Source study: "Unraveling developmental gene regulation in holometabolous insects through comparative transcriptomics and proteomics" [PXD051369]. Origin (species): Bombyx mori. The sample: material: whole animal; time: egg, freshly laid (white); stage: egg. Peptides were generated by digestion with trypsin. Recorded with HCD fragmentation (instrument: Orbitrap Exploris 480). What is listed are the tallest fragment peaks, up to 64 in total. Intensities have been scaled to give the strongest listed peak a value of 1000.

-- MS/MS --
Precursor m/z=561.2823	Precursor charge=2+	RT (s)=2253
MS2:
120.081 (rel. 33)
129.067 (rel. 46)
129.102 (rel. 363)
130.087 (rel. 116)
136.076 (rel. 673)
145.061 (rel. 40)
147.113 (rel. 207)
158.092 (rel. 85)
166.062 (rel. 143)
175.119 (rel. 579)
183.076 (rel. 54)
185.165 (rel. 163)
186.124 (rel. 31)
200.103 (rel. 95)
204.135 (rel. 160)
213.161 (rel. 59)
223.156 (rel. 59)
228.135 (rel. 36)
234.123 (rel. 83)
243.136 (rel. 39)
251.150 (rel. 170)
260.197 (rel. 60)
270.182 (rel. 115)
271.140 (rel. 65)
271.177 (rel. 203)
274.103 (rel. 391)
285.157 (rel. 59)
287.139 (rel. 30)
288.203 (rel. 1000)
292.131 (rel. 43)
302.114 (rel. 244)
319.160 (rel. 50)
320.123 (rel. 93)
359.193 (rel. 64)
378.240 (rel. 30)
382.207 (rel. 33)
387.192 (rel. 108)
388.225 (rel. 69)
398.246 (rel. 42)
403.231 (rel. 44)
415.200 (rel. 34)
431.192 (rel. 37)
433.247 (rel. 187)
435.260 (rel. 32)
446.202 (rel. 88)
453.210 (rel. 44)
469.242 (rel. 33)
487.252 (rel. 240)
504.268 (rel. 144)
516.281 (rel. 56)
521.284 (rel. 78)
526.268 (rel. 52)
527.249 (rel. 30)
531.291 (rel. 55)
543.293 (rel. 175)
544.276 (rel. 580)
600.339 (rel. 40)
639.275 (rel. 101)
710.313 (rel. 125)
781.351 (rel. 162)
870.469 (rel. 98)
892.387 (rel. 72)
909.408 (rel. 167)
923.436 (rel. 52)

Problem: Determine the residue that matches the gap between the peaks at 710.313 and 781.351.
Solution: Between the peaks lies a gap of 71.038, matching alanine (A), for which the residue mass is 71.037.

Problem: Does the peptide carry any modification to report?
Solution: Nope.

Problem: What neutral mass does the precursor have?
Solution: 1120.550 Da. Working: subtract the proton mass 1.00728 from the m/z, then multiply by 2.

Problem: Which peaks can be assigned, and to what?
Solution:
136.076: Y immonium
175.119: y1
909.408: y8
185.165: a2
781.351: y7
710.313: y6
639.275: y5
200.103: internal AAG
446.202: y8-H2O 2+
158.092: y1-NH3
892.387: y8-NH3
271.140: internal QAA
213.161: b2
453.210: y3

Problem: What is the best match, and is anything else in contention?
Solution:
1. IVQAAGEYDR	high, 99%
Likely co-fragmented peptide: IHGNVLPADGK (2+), giving y1 147.113, y2 204.135, b2 251.150, y3 319.160, y5 487.252, b5 521.284, y6 600.339, y9 870.469